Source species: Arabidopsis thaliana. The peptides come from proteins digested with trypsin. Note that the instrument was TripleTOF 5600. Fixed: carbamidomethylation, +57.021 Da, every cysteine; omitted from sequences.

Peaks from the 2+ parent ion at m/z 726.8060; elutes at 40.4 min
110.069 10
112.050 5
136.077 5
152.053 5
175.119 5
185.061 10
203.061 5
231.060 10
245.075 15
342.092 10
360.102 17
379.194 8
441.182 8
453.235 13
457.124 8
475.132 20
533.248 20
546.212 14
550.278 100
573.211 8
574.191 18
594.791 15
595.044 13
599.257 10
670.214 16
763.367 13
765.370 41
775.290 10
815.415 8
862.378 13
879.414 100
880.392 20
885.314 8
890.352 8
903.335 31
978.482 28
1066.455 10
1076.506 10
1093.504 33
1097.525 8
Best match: DDEN[+0.9840]VNSQPFMR
P(correct): 99%
Chemical formula: C59H89N17O24S | Calculated monoisotopic mass: 1451.5987 Da | Neutral mass: 1451.597 Da | Residues the ladder does not order: S7-Q8, F10-M11
Fragment ions:
110.069 10 unknown
112.050 5 unknown
136.077 5 unknown
152.053 5 unknown
175.119 5 y1
185.061 10 unknown
203.061 5 unknown
231.060 10 b2
245.075 15 internal DE
342.092 10 b3-H2O
360.102 17 b3
379.194 8 unknown
441.182 8 unknown
453.235 13 y3
457.124 8 b4-H2O
475.132 20 b4
533.248 20 y4-NH3
546.212 14 unknown
550.278 100 y4
573.211 8 unknown
574.191 18 b5
594.791 15 unknown
595.044 13 unknown
599.257 10 unknown
670.214 16 unknown
763.367 13 unknown
765.370 41 y6
775.290 10 unknown
815.415 8 unknown
862.378 13 y7-NH3
879.414 100 y7
880.392 20 unknown
885.314 8 b8-H2O
890.352 8 unknown
903.335 31 b8
978.482 28 y8
1066.455 10 unknown
1076.506 10 unknown
1093.504 33 y9
1097.525 8 unknown